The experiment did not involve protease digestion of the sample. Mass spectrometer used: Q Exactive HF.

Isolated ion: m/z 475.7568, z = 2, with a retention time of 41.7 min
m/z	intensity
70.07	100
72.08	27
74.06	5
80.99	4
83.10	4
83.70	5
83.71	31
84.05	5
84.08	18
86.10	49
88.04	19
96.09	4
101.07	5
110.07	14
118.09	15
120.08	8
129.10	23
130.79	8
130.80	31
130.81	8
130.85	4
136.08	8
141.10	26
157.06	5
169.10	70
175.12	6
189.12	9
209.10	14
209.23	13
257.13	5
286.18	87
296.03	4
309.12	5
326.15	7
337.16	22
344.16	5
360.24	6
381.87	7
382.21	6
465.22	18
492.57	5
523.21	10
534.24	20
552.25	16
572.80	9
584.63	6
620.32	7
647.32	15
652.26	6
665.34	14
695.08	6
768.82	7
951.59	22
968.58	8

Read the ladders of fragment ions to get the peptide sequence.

With m/z 475.7568 and charge 2+, the precursor has a neutral mass of 949.499 Da.

Here is the y series, read from the C-terminus and starting from water plus a proton (19.018):
y1 118.09: +99.07 = V
y2 189.12: +71.03 = A
y3 286.18: +97.06 = P
MH+ - last y ion: 664.33 = an open gap

Reading the b ions from the N-terminus, with a proton (1.007) as the start:
b2 209.10: +208.09 = a gap that fits A + H (order open)
b3 337.16: +128.06 = Q
b4 465.22: +128.06 = Q
b5 552.25: +87.03 = S
b6 665.34: +113.09 = L/I
From: last b ion; to: whole peptide (MH+ - H2O); difference: 267.16 = an open gap

Sequence with mass gaps: [gap 208.09]QQSLPAV. Mass does not tell L from I, so L stands for either.

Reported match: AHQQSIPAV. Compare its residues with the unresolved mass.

AH weighs 208.096, for the gap of 208.09.
The peptide's calculated mass is 949.498 Da.

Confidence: confident
Marked peaks:
118.09: y1
189.12: y2
286.18: y3
209.10: b2
337.16: b3
465.22: b4
552.25: b5
665.34: b6
534.24: b5-H2O
647.32: b6-H2O
141.10: internal-PA-CO
169.10: internal-PA
257.13: internal-QQ
326.15: internal-QQS-H2O
344.16: internal-QQS
70.07: immonium P
72.08: immonium V
84.05: immonium Q-NH3
86.10: immonium L/I
101.07: immonium Q
110.07: immonium H